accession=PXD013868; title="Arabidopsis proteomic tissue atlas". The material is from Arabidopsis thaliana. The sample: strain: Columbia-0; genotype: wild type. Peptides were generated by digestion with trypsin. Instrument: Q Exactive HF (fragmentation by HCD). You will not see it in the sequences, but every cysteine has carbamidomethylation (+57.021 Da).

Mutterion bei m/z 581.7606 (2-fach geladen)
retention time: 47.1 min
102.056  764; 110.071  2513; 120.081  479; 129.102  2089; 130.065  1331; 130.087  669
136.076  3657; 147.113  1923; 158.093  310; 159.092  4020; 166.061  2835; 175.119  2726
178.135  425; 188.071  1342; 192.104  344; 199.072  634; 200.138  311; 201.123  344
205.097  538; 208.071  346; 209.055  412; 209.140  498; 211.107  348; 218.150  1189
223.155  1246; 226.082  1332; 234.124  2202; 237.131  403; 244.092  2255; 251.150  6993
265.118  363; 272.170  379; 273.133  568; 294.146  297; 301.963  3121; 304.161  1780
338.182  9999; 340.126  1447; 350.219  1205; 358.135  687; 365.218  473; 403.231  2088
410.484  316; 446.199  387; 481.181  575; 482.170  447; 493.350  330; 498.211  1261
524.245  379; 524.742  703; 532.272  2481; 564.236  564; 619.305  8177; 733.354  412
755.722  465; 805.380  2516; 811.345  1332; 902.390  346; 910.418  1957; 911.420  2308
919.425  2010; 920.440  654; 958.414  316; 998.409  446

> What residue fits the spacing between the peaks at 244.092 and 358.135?
Observed difference: 114.043. Matching residue: asparagine (N). Residue mass: 114.043.

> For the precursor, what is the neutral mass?
The neutral mass is 1161.507 Da, from (m/z − 1.00728) × 2.

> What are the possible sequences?
ENNWSEVER [0.99]

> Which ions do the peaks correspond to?
a1 (102.056) | y1-NH3 (158.093) | imm W (159.092) | y1 (175.119) | b2-H2O (226.082) | b2 (244.092) | y2 (304.161) | b3-H2O (340.126) | b3 (358.135) | y3 (403.231) | y4 (532.272) | y5 (619.305) | y6 (805.380) | y7 (919.425)
Probably mixed in: LHVSDEDFAK, charge 2, m/z 580.78; its peaks: y1 (147.113) | y2 (218.150) | b2 (251.150) | b3 (350.219) | y3 (365.218) | y7 (811.345) | y8 (910.418)